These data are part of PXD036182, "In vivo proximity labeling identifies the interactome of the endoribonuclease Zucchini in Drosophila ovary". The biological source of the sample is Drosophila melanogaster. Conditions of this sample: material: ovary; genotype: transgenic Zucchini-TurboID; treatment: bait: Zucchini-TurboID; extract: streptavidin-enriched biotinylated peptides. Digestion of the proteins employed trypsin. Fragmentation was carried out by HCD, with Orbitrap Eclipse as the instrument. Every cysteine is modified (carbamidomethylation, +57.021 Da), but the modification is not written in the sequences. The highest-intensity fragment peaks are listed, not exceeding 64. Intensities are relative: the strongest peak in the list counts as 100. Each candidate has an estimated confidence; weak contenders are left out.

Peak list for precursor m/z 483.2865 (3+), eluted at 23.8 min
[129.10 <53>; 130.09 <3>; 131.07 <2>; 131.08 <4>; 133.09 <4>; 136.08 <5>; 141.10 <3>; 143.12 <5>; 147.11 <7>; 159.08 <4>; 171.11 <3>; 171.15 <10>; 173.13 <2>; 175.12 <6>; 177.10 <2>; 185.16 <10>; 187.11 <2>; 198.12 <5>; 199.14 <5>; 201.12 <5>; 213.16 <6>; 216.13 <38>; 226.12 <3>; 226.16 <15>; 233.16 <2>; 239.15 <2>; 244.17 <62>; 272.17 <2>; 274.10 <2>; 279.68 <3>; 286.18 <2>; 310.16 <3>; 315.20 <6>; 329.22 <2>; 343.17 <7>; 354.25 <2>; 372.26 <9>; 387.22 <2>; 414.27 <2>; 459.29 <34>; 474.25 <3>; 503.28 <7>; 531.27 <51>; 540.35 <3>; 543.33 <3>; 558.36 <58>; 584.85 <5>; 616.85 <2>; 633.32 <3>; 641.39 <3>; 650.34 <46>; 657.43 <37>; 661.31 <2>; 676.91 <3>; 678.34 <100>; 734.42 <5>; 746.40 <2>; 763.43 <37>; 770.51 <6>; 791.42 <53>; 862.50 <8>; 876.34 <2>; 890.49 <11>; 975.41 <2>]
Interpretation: RVMSGFLVVSKPK
P(correct): 0.99
Lower-ranked matches: none in contention
Molecular formula: C66H114N18O16S | Species: Drosophila melanogaster | Precursor neutral mass: 1446.838 Da | Order taken from the database: R1-M3
Peak identities: 147.11 y1; 244.17 y2; 372.26 y3; 459.29 y4; 558.36 y5; 279.68 y5^2+; 657.43 y6; 329.22 y6^2+; 770.51 y7; 387.22 b3; 474.25 b4; 531.27 b5; 678.34 b6; 791.42 b7; 890.49 b8; 129.10 y1-18; 130.09 y1-17; 226.16 y2-18; 354.25 y3-18; 540.35 y5-18; 239.15 b2-17; 661.31 b6-17; 503.28 a5; 650.34 a6; 763.43 a7; 862.50 a8; 171.15 int(VV-28); 185.16 int(LV-28); 187.11 int(VS); 198.12 int(SK-18); 199.14 int(VV); 213.16 int(LV); 216.13 int(SK); 286.18 int(VVS); 315.20 int(VSK); 414.27 int(VVSK)